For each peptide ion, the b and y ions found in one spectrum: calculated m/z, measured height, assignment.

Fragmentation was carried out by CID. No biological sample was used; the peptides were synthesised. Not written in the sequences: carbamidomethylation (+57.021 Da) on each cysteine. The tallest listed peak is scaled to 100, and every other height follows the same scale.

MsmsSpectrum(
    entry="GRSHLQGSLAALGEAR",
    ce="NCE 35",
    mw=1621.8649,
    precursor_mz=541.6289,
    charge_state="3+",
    peakList=[
    (175.119,2,"y1"),
    (188.103,1,"y3++"),
    (214.130,1,"b2"),
    (216.614,1,"y4++"),
    (219.614,1,"b4++"),
    (246.156,14,"y2"),
    (273.156,2,"y5++"),
    (276.156,2,"b5++"),
    (301.162,1,"b3"),
    (308.674,1,"y6++"),
    (340.185,17,"b6++"),
    (344.193,1,"y7++"),
    (368.696,9,"b7++"),
    (375.199,7,"y3"),
    (412.212,15,"b8++"),
    (432.220,66,"y4"),
    (438.221,8,"b4"),
    (444.251,1,"y9++"),
    (468.754,27,"b9++"),
    (504.273,54,"b10++"),
    (545.304,3,"y5"),
    (551.305,7,"b5"),
    (593.333,4,"y12++"),
    (596.333,100,"b12++"),
    (616.341,43,"y6"),
    (624.844,16,"b13++"),
    (679.363,4,"b6"),
    (687.378,44,"y7"),
    (689.365,21,"b14++"),
    (705.378,4,"y14++"),
    (724.884,5,"b15++"),
    (736.385,2,"b7"),
    (783.429,1,"y15++"),
    (800.462,7,"y8"),
    (823.417,3,"b8"),
    (887.495,3,"y9"),
    (936.501,3,"b9"),
    (944.516,9,"y10"),
    (1007.538,1,"b10"),
    (1072.575,1,"y11"),
    (1078.575,1,"b11"),
    (1248.681,1,"b13")
]
)

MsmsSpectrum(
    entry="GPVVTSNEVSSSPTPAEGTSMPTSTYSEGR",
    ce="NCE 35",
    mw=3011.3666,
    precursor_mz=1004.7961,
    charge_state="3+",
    peakList=[
    (353.218,3,"b4"),
    (356.667,1,"y6++"),
    (361.183,2,"y3"),
    (400.183,1,"y7++"),
    (448.215,6,"y4"),
    (450.707,1,"y8++"),
    (454.266,3,"b5"),
    (499.233,17,"y9++"),
    (541.298,2,"b6"),
    (564.753,5,"y10++"),
    (608.269,1,"y11++"),
    (611.278,9,"y5"),
    (655.341,3,"b7"),
    (658.793,2,"y12++"),
    (687.304,10,"y13++"),
    (712.326,10,"y6"),
    (751.825,9,"y14++"),
    (784.384,4,"b8"),
    (787.344,1,"y15++"),
    (799.358,16,"y7"),
    (835.870,50,"y16++"),
    (883.452,45,"b9"),
    (886.394,4,"y17++"),
    (900.406,7,"y8"),
    (934.920,68,"y18++"),
    (970.484,19,"b10"),
    (978.436,51,"y19++"),
    (997.458,100,"y9"),
    (1021.952,7,"y20++"),
    (1057.516,31,"b11"),
    (1065.468,59,"y21++"),
    (1128.499,36,"y10"),
    (1144.548,33,"b12"),
    (1179.524,6,"y23++"),
    (1215.531,21,"y11"),
    (1236.545,4,"y24++"),
    (1241.601,3,"b13"),
    (1280.061,5,"y25++"),
    (1316.579,3,"y12"),
    (1330.585,15,"y26++"),
    (1342.649,42,"b14"),
    (1373.600,14,"y13"),
    (1380.119,5,"y27++"),
    (1429.653,1,"y28++"),
    (1439.701,1,"b15"),
    (1502.643,3,"y14"),
    (1510.738,7,"b16"),
    (1573.680,1,"y15"),
    (1639.781,7,"b17"),
    (1670.733,1,"y16"),
    (1696.802,1,"b18"),
    (1771.780,1,"y17"),
    (1797.850,2,"b19"),
    (1868.833,1,"y18"),
    (1884.882,4,"b20"),
    (1955.865,1,"y19")
]
)

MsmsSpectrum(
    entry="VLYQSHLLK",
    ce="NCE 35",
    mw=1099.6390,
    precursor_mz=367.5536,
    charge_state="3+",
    peakList=[
    (147.113,1,"y1"),
    (187.144,1,"y3++"),
    (213.160,9,"b2"),
    (260.197,1,"y2"),
    (299.190,1,"y5++"),
    (363.219,1,"y6++"),
    (364.690,1,"b6++"),
    (373.281,1,"y3"),
    (376.223,1,"b3"),
    (421.232,1,"b7++"),
    (444.751,100,"y7++"),
    (477.774,1,"b8++"),
    (501.293,15,"y8++"),
    (504.282,1,"b4"),
    (510.340,1,"y4"),
    (591.314,1,"b5"),
    (597.372,4,"y5"),
    (725.430,1,"y6"),
    (728.373,1,"b6"),
    (841.457,1,"b7"),
    (888.494,1,"y7")
]
)

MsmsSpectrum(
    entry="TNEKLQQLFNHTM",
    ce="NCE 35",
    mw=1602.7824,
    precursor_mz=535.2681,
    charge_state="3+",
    peakList=[
    (216.098,15,"b2"),
    (237.121,1,"b4++"),
    (251.106,4,"y2"),
    (293.663,1,"b5++"),
    (325.142,11,"y5++"),
    (345.140,7,"b3"),
    (357.693,10,"b6++"),
    (381.684,14,"y6++"),
    (388.165,8,"y3"),
    (421.722,44,"b7++"),
    (445.713,10,"y7++"),
    (473.235,6,"b4"),
    (478.264,39,"b8++"),
    (502.208,33,"y4"),
    (509.742,7,"y8++"),
    (551.798,10,"b9++"),
    (566.284,5,"y9++"),
    (586.320,5,"b5"),
    (608.820,2,"b10++"),
    (630.332,26,"y10++"),
    (649.276,100,"y5"),
    (677.349,23,"b11++"),
    (694.853,93,"y11++"),
    (714.378,14,"b6"),
    (727.873,22,"b12++"),
    (751.875,14,"y12++"),
    (762.360,35,"y6"),
    (842.437,18,"b7"),
    (890.419,9,"y7"),
    (955.521,5,"b8"),
    (1018.477,1,"y8"),
    (1102.589,1,"b9"),
    (1131.562,1,"y9")
]
)

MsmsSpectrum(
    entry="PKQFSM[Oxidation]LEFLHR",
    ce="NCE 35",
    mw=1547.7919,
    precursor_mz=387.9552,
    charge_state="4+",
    peakList=[
    (156.593,12,"y2++"),
    (175.119,19,"y1"),
    (191.448,1,"y4+++"),
    (213.135,8,"y3++"),
    (226.155,8,"b2"),
    (234.462,3,"y5+++"),
    (251.145,5,"b4++"),
    (272.157,12,"y6+++"),
    (286.669,34,"y4++"),
    (294.661,13,"b5++"),
    (312.178,100,"y2"),
    (321.169,5,"y7+++"),
    (350.180,12,"y8+++"),
    (351.190,19,"y5++"),
    (354.214,8,"b3"),
    (399.202,5,"y9+++"),
    (407.732,53,"y6++"),
    (424.720,8,"b7++"),
    (425.262,40,"y3"),
    (458.901,8,"b11+++"),
    (481.250,49,"y7++"),
    (484.587,66,"y11+++"),
    (489.242,35,"b8++"),
    (501.282,4,"b4"),
    (524.766,19,"y8++"),
    (562.776,42,"b9++"),
    (572.330,35,"y4"),
    (588.314,7,"b5"),
    (598.300,3,"y9++"),
    (619.318,3,"b10++"),
    (662.329,3,"y10++"),
    (687.847,1,"b11++"),
    (701.373,11,"y5"),
    (735.349,3,"b6"),
    (814.457,3,"y6"),
    (848.433,1,"b7"),
    (961.492,1,"y7"),
    (977.476,3,"b8"),
    (1124.544,1,"b9")
]
)

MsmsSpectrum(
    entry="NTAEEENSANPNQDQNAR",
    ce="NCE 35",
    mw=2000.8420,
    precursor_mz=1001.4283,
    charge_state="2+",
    peakList=[
    (360.199,4,"y3"),
    (416.178,1,"b4"),
    (488.258,7,"y4"),
    (545.220,2,"b5"),
    (564.263,1,"y10++"),
    (603.284,13,"y5"),
    (664.801,1,"y12++"),
    (674.263,5,"b6"),
    (731.343,9,"y6"),
    (788.306,6,"b7"),
    (793.843,1,"y14++"),
    (845.386,4,"y7"),
    (858.364,7,"y15++"),
    (875.338,4,"b8"),
    (893.883,2,"y16++"),
    (942.439,100,"y8"),
    (946.375,10,"b9"),
    (1056.482,46,"y9"),
    (1060.418,36,"b10"),
    (1127.519,9,"y10"),
    (1157.471,2,"b11"),
    (1214.551,13,"y11"),
    (1271.513,2,"b12"),
    (1328.594,10,"y12"),
    (1586.679,3,"y14"),
    (1642.658,3,"b15"),
    (1756.700,1,"b16"),
    (1827.738,3,"b17")
]
)

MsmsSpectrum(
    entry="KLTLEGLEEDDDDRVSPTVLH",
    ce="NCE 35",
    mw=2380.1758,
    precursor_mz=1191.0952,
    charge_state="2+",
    peakList=[
    (343.234,1,"b3"),
    (368.229,1,"y3"),
    (456.318,1,"b4"),
    (469.277,1,"y4"),
    (566.330,6,"y5"),
    (585.361,6,"b5"),
    (622.306,1,"b11++"),
    (627.310,1,"y11++"),
    (642.382,2,"b6"),
    (653.362,4,"y6"),
    (737.333,2,"b13++"),
    (749.344,1,"y13++"),
    (752.430,1,"y7"),
    (755.466,8,"b7"),
    (815.384,1,"b14++"),
    (864.918,1,"b15++"),
    (870.408,1,"y15++"),
    (884.509,7,"b8"),
    (898.919,3,"y16++"),
    (908.434,29,"b16++"),
    (908.531,29,"y8"),
    (956.960,1,"b17++"),
    (963.440,1,"y17++"),
    (1007.484,6,"b18++"),
    (1013.551,7,"b9"),
    (1019.982,4,"y18++"),
    (1023.558,27,"y9"),
    (1057.018,36,"b19++"),
    (1070.506,13,"y19++"),
    (1113.560,100,"b20++"),
    (1127.048,10,"y20++"),
    (1128.578,21,"b10"),
    (1138.585,18,"y10")
]
)

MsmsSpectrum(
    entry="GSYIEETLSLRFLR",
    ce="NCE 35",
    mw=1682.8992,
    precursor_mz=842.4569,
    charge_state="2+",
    peakList=[
    (288.203,11,"y2"),
    (308.124,10,"b3"),
    (421.208,8,"b4"),
    (435.271,42,"y3"),
    (452.790,5,"y7++"),
    (503.314,87,"y8++"),
    (550.251,9,"b5"),
    (567.835,100,"y9++"),
    (591.373,8,"y4"),
    (625.325,3,"b11++"),
    (632.356,8,"y10++"),
    (679.293,6,"b6"),
    (688.898,24,"y11++"),
    (698.859,2,"b12++"),
    (704.457,14,"y5"),
    (755.401,6,"b13++"),
    (770.430,29,"y12++"),
    (780.341,14,"b7"),
    (791.489,22,"y6"),
    (813.946,10,"y13++"),
    (893.425,3,"b8"),
    (904.573,12,"y7"),
    (980.457,4,"b9"),
    (1005.620,19,"y8"),
    (1093.541,3,"b10"),
    (1134.663,9,"y9"),
    (1249.642,32,"b11"),
    (1263.706,9,"y10"),
    (1376.790,1,"y11"),
    (1396.711,16,"b12"),
    (1509.795,73,"b13"),
    (1539.853,1,"y12")
]
)

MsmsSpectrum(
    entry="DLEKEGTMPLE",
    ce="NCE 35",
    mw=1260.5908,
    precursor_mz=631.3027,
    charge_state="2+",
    peakList=[
    (229.118,5,"b2"),
    (261.145,3,"y2"),
    (308.153,1,"b5++"),
    (358.161,66,"b3"),
    (358.197,66,"y3"),
    (387.187,1,"b7++"),
    (452.708,1,"b8++"),
    (452.726,1,"y8++"),
    (486.256,2,"b4"),
    (489.238,16,"y4"),
    (501.234,7,"b9++"),
    (517.247,14,"y9++"),
    (557.776,11,"b10++"),
    (573.789,3,"y10++"),
    (590.285,2,"y5"),
    (615.298,6,"b5"),
    (647.307,3,"y6"),
    (672.320,3,"b6"),
    (773.368,12,"b7"),
    (776.349,6,"y7"),
    (904.408,100,"b8"),
    (904.444,100,"y8"),
    (1001.461,6,"b9"),
    (1033.487,12,"y9"),
    (1114.545,10,"b10"),
    (1146.571,1,"y10")
]
)

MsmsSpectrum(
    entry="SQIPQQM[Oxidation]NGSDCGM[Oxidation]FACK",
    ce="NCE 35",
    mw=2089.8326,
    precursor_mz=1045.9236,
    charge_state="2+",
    peakList=[
    (307.143,1,"y2"),
    (329.182,1,"b3"),
    (378.181,1,"y3"),
    (426.235,1,"b4"),
    (525.249,1,"y4"),
    (554.293,1,"b5"),
    (631.734,1,"y11++"),
    (672.284,1,"y5"),
    (682.352,1,"b6"),
    (729.306,2,"y6"),
    (769.281,1,"y13++"),
    (829.387,1,"b7"),
    (833.310,1,"y14++"),
    (881.836,100,"y15++"),
    (889.336,5,"y7"),
    (938.378,17,"y16++"),
    (943.430,1,"b8"),
    (1000.452,1,"b9"),
    (1002.408,1,"y17++"),
    (1004.363,2,"y8"),
    (1087.484,1,"b10"),
    (1091.396,1,"y9"),
    (1148.417,3,"y10"),
    (1202.511,2,"b11"),
    (1262.460,3,"y11"),
    (1362.541,1,"b12"),
    (1409.495,2,"y12"),
    (1419.563,1,"b13"),
    (1537.554,1,"y13"),
    (1566.598,1,"b14"),
    (1665.612,1,"y14"),
    (1713.667,1,"b15"),
    (1762.665,4,"y15"),
    (1784.704,1,"b16"),
    (1875.749,1,"y16"),
    (1944.734,1,"b17")
]
)

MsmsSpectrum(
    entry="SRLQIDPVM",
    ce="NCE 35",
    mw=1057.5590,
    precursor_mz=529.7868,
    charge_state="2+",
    peakList=[
    (150.058,2,"y1"),
    (243.145,1,"b4++"),
    (244.140,3,"b2"),
    (249.127,5,"y2"),
    (346.180,40,"y3"),
    (357.201,4,"b6++"),
    (357.224,4,"b3"),
    (405.727,16,"b7++"),
    (455.261,100,"b8++"),
    (461.206,44,"y4"),
    (485.283,14,"b4"),
    (486.271,6,"y8++"),
    (574.291,5,"y5"),
    (598.367,48,"b5"),
    (702.349,2,"y6"),
    (713.394,51,"b6"),
    (810.447,9,"b7"),
    (815.433,4,"y7"),
    (909.515,54,"b8"),
    (971.534,1,"y8")
]
)

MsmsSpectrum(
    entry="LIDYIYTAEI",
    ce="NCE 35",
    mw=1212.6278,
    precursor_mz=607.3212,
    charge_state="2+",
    peakList=[
    (227.175,1,"b2"),
    (261.145,8,"y2"),
    (332.182,3,"y3"),
    (342.202,1,"b3"),
    (433.229,18,"y4"),
    (505.266,26,"b4"),
    (596.293,100,"y5"),
    (618.350,62,"b5"),
    (709.377,5,"y6"),
    (781.413,24,"b6"),
    (872.440,1,"y7"),
    (882.461,6,"b7"),
    (953.498,7,"b8"),
    (987.467,2,"y8"),
    (1082.540,16,"b9")
]
)